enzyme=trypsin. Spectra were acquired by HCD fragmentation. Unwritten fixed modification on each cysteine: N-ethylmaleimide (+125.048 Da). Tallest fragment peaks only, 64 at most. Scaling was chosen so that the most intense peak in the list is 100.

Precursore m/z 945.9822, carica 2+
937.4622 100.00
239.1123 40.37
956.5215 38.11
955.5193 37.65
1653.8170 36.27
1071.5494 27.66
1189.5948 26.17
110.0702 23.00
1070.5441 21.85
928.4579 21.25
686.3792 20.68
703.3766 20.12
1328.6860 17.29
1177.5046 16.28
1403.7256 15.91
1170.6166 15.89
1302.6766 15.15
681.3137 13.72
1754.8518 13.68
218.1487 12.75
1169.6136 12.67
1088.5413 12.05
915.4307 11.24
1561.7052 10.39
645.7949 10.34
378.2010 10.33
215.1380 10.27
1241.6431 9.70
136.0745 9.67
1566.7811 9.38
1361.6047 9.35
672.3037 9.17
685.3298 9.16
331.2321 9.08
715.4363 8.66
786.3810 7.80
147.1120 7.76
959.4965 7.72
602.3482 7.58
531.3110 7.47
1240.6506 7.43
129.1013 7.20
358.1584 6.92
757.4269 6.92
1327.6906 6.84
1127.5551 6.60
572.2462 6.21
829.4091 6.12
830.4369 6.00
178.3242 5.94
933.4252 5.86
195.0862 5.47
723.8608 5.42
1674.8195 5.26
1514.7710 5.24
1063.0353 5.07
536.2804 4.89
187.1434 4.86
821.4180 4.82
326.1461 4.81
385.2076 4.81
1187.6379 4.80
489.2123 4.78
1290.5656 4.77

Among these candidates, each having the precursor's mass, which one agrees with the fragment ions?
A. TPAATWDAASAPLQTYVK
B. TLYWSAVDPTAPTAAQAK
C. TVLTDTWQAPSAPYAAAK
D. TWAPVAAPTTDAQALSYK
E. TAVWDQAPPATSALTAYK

B, namely TLYWSAVDPTAPTAAQAK. Matched b and y fragment ions: 1 for A, 11 for B, 2 for C, 1 for D and 1 for E.

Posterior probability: 0.99
Peaks accounted for: 147.11 (y1); 218.15 (y2); 686.38 (y7); 955.52 (y10); 1070.54 (y11); 1169.61 (y12); 1240.65 (y13); 1327.69 (y14); 215.14 (b2); 378.20 (b3); 821.42 (b7); 129.10 (y1-H2O); 187.14 (a2); 937.46 (prec-NH3(2+)); 136.07 (Y immonium); 956.52 (y10 13C); 1071.55 (y11 13C); 1170.62 (y12 13C); 1241.64 (y13 13C)